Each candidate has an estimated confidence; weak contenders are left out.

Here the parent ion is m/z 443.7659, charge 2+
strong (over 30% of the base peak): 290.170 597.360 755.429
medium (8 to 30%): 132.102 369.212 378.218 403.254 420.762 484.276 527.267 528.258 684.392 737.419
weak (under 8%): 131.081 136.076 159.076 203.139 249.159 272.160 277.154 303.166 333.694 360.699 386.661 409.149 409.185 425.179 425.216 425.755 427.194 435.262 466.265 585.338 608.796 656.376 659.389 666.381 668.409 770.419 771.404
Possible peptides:
1. AAEIVLSAL (55%)
2. LPSSVISAI (20%)
3. ILEQLSAI (15%)
4. none of these (10%)
Different peptides fit this precursor.
Precursor neutral mass: 885.517 Da
Annotated peaks, taking the likeliest candidate:
131.081  internal-SA-CO
132.102  y1
159.076  internal-SA
203.139  y2
272.160  y3-H2O
290.170  y3
403.254  y4
466.265  b5-H2O
484.276  b5
597.360  b6
666.381  b7-H2O
684.392  b7
737.419  b8-H2O
755.429  b8

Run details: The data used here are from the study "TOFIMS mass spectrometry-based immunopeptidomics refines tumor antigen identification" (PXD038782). Organism of origin: Homo sapiens. Recorded for this sample: extract: HLA ligand immunoaffinity purification; method: Orbitrap Fusion Lumos DDA. The analysis was done without digesting the sample with a protease. Fragmentation used: CID.